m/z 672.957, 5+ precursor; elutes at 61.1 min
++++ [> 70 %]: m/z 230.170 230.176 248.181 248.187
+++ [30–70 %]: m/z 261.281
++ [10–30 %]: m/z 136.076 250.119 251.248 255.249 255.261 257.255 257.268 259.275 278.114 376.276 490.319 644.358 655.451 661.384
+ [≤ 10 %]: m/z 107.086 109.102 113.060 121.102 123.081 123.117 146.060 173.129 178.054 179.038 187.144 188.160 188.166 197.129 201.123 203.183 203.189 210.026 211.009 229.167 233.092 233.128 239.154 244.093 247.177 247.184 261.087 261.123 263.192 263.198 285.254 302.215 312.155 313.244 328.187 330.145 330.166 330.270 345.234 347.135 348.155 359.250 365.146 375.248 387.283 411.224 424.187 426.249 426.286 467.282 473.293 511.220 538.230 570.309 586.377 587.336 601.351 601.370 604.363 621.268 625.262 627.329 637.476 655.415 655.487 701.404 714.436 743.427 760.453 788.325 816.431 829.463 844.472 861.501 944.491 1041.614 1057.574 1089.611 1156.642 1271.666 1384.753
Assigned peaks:
* 376.276 = y1 +K[TMT6plex]
* 490.319 = y2 +N
* 604.363 = y3 +N
* 661.384 = y4 +G
* 760.453 = y5 +V
* 861.501 = y6 +T
* 1089.611 = y8 +DL
* 278.114 = b2 +NY
* 365.146 = b3 +S
* 625.262 = b5 +PY
* 788.325 = b6 +Y
* 359.250 = y1-NH3
* 473.293 = y2-NH3
* 587.336 = y3-NH3
* 644.358 = y4-NH3
* 743.427 = y5-NH3
* 844.472 = y6-NH3
* 261.087 = b2-NH3
* 347.135 = b3-H2O
* 250.119 = a2
* 136.076 = imm Y
* 230.170 = tag ion
Candidate sequences:
1. NYSPYYNTIDDLK[TMT6plex]DQIVDLTVGNNK[TMT6plex]: 90%
Modified residues: a TMT 6/10/11-plex tag on K13 and a TMT 6/10/11-plex tag on K25
Calculated monoisotopic mass: 3359.7291 Da
Explained intensity: 31%
Cleavages seen: 11 of 24
From protein: Keratin, type I cytoskeletal 9 (KRT9, P35527)
Protein positions: 200-224
Precursor neutral mass: 3359.749 Da
Residues whose order the peaks leave open: N1-Y2, P4-Y5, N7-V17, D18-L19

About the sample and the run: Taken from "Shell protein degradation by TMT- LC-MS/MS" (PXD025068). Taxon: Spondylus gaederopus. Sample details: material: shell powder; extract: intracrystalline proteins, acid-soluble and acid-insoluble matrix combined; treatment: artificial ageing by heating at 110 °C; tmt channels: heating times 0, 1, 2, 4, 8, 16, 24, 48, 96, 240 h plus blank. The protease used was trypsin. Data were collected on Q Exactive HF.